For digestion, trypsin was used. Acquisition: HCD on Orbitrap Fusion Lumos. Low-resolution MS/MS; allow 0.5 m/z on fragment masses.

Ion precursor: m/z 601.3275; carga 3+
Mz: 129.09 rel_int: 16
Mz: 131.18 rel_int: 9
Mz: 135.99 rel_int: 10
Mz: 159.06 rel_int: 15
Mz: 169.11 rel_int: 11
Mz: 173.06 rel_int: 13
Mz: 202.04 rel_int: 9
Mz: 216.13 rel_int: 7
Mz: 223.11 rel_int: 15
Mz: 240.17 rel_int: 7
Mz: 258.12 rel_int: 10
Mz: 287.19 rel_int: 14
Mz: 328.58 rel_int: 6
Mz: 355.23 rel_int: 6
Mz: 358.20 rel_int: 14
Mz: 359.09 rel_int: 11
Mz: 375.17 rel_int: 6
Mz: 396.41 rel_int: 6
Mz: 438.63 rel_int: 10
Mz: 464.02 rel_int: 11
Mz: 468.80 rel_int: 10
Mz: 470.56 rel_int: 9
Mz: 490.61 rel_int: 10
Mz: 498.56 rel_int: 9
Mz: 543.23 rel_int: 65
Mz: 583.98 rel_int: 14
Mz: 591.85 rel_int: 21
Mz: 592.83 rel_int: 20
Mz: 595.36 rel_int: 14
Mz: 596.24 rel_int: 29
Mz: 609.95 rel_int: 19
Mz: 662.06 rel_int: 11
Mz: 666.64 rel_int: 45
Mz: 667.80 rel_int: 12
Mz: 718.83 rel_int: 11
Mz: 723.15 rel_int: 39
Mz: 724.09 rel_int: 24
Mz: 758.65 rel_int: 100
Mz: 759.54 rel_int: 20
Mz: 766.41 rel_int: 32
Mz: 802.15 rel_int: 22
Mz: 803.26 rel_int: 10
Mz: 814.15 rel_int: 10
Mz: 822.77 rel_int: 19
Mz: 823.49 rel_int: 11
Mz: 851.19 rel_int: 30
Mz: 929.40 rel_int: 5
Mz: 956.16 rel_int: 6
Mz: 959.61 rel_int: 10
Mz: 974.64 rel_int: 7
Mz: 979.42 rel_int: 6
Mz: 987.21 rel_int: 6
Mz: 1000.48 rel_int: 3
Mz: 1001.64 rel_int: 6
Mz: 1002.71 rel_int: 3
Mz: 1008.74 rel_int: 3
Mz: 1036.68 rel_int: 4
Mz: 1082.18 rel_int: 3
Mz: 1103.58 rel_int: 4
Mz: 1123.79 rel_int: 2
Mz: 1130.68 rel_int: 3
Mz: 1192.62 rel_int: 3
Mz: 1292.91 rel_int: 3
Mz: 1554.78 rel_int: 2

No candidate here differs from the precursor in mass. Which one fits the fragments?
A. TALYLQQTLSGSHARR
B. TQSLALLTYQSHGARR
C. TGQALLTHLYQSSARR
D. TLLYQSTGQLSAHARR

C, that is, TGQALLTHLYQSSARR. Matched b and y ion counts: 5 for A, 5 for B, 13 for C and 8 for D.

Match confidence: secure, 99%
Fragment annotation: 758.65 is y13^2, 666.64 is y11^2, 723.15 is y12^2, 851.19 is y15^2, 609.95 is y10^2, 822.77 is y14^2, 159.06 is b2, 595.36 is precursor-18^3, 287.19 is b3, 358.20 is b4, 490.61 is y8^2, 135.99 is immonium Y, 131.18 is a2